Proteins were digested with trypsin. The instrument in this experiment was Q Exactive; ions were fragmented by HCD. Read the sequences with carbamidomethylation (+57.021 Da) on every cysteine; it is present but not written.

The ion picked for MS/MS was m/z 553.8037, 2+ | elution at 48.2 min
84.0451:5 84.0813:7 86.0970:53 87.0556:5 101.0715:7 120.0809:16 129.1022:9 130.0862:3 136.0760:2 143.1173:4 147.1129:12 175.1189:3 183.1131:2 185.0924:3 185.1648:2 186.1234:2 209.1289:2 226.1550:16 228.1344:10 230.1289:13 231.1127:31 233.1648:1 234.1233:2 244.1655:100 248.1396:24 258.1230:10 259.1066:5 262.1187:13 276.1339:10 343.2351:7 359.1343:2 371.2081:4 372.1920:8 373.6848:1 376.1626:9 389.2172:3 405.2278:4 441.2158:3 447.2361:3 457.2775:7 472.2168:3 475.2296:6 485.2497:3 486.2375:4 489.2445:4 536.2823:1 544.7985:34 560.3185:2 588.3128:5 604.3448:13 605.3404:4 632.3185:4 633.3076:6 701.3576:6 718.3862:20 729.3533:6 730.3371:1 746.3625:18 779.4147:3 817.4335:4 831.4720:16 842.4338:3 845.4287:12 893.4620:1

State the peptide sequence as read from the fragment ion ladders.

The precursor at m/z 553.8037 with charge 2+ has a neutral mass of 1105.593 Da.

We read the y series from the C-terminus, starting from water plus a proton (19.018):
y1 147.1129: +128.0951 = K
y2 244.1655: +97.0526 = P
y3 343.2351: +99.0696 = V
y4 457.2775: +114.0424 = N
y5 604.3448: +147.0673 = F
y6 718.3862: +114.0414 = N
y7 831.4720: +113.0858 = L/I
How far from the last y ion to MH+? 275.13 = possibly F + Q, or K + M(+15.99)

b series, read from the N-terminus, beginning at a proton (1.007):
b2 276.1339: +275.1266 = possibly F + Q, or K + M(+15.99)
b3 389.2172: +113.0833 = L/I

The steps fix [275.1266]LNFNVPK, where a mass stands for residues that they leave open. L stands for leucine or isoleucine, which have the same mass.

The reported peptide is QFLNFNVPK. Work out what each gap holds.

QF weighs 275.127, for the gap of 275.1266.
The peptide's calculated mass is 1105.592 Da.

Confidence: very strong, 99%
What each peak is:
- immonium Q-NH3, 84.0451
- immonium K-NH3, 84.0813
- immonium L/I, 86.0970
- immonium N, 87.0556
- a1, 101.0715
- immonium F, 120.0809
- y1-H2O, 129.1022
- y1-NH3, 130.0862
- y1, 147.1129
- y2-H2O, 226.1550
- internal LN, 228.1344
- internal NF-CO, 234.1233
- y2, 244.1655
- a2, 248.1396
- b2-H2O, 258.1230
- b2-NH3, 259.1066
- internal NF, 262.1187
- b2, 276.1339
- y3, 343.2351
- b3-H2O, 371.2081
- b3-NH3, 372.1920
- internal NFN, 376.1626
- b3, 389.2172
- y4, 457.2775
- internal NFNV, 475.2296
- b4-H2O, 485.2497
- b4-NH3, 486.2375
- internal LNFN, 489.2445
- prec-H2O(2+), 544.7985
- y5, 604.3448
- b5-H2O, 632.3185
- b5-NH3, 633.3076
- y6-NH3, 701.3576
- y6, 718.3862
- b6-H2O, 746.3625
- y7, 831.4720
- b7-H2O, 845.4287